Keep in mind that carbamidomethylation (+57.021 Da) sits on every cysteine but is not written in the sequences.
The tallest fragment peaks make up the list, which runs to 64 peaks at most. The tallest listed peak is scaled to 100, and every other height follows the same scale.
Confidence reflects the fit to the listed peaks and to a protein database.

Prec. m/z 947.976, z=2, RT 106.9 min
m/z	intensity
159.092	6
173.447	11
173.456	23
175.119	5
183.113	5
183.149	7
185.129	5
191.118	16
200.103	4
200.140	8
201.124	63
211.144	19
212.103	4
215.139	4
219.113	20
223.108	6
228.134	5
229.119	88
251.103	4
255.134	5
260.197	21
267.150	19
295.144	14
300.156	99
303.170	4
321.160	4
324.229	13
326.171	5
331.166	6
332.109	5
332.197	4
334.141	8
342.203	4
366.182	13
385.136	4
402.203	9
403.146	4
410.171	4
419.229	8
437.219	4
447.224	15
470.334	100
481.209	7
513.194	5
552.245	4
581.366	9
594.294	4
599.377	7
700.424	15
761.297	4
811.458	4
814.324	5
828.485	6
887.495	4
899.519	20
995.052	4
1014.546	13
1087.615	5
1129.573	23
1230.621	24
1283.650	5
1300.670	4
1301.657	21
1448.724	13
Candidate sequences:
#1 DIAFFATN[Deamidated]DAQTEPLLK (0.95)
Modified residues: deamidation on N8 | Formula: C86H131N19O29 | Explained intensity: 80% | Cleavages seen: 13 of 16 | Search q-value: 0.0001 | Precursor neutral mass: 1893.937 Da
Labelled peaks: int(PL-CO) = 183.149, int(IA) = 185.129, int(AF-CO) = 191.118, int(AQ) = 200.103, a2 = 201.124, int(PL) = 211.144, int(AF) = 219.113, b2 = 229.119, y2 = 260.197, int(FF-CO) = 267.150, int(FF) = 295.144, b3 = 300.156, int(PLL) = 324.229, int(TN[Deamidated]D) = 332.109, int(IAF) = 332.197, int(AFF) = 366.182, int(ATN[Deamidated]D) = 403.146, a4 = 419.229, int(AFFA) = 437.219, b4 = 447.224, y4 = 470.334, y5-H2O = 581.366, b5 = 594.294, y5 = 599.377, y6 = 700.424, y7-NH3 = 811.458, y7 = 828.485, y8 = 899.519, y9 = 1014.546, y10 = 1129.573, y11 = 1230.621, y12-H2O = 1283.650, y12 = 1301.657, y13 = 1448.724

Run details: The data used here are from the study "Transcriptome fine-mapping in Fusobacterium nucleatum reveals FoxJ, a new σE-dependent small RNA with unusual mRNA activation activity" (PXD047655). Material from Fusobacterium nucleatum subsp. nucleatum ATCC 23726 was analysed. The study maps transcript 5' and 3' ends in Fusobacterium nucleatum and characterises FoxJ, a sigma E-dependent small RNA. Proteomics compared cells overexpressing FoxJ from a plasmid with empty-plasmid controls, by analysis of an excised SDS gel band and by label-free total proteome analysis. Experimental condition: strain: ATCC 23726; material: cells; genome: NZ_CP028109.1. Enzymatic digestion was performed using trypsin. Mass spectrometer: Orbitrap Fusion. Fragmentation method: HCD.